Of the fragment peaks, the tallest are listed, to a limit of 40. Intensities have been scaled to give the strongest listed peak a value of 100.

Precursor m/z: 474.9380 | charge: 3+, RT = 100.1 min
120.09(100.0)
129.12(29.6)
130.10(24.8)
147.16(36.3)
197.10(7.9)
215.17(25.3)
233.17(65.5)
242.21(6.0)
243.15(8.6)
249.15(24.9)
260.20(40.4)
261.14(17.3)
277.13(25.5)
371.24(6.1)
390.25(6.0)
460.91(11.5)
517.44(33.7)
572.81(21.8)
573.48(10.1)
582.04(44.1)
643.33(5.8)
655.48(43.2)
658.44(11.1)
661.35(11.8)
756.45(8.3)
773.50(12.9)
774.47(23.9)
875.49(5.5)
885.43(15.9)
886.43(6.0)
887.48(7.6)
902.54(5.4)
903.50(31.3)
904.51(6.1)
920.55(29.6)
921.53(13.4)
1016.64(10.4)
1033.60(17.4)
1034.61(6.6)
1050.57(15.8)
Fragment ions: y1 +K 147.16, y2 +L 260.20, y5 +RLE 658.44, y6 +D 773.50, y7 +F 920.55, y7++ 460.91, y8 +L 1033.60, y8++ 517.44, y9++ +E 582.04, y10++ +F 655.48, b3 +LFE 390.25, b8 1034.61, y1-H2O 129.12, y2-H2O 242.21, y3-H2O 371.24, y6-NH3 756.45, y7-H2O 902.54, y9-H2O++ 572.81, a2 233.17, b2-H2O or y2-NH3 243.15, b9-H2O++ or y9-NH3++ 573.48, b7-H2O or y7-NH3 903.50, y8-NH3 or b8-H2O 1016.64, imm. F 120.09
Call: LFELFDRLELK [confident, 99%]
Modified residues: none
Theoretical neutral mass: 1421.7919 Da
Precursor error: +0.2 ppm
Backbone bonds with an ion: 9 of 10
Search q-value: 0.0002

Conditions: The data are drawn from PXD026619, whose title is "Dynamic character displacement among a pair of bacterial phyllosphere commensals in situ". Species in the dataset: Rhizobium sp. Leaf68 and Sphingomonas sp. Leaf257. Proteolysis was carried out with trypsin. Instrument: Orbitrap Fusion; fragmentation: HCD. Fragment m/z values are accurate only to about 0.5.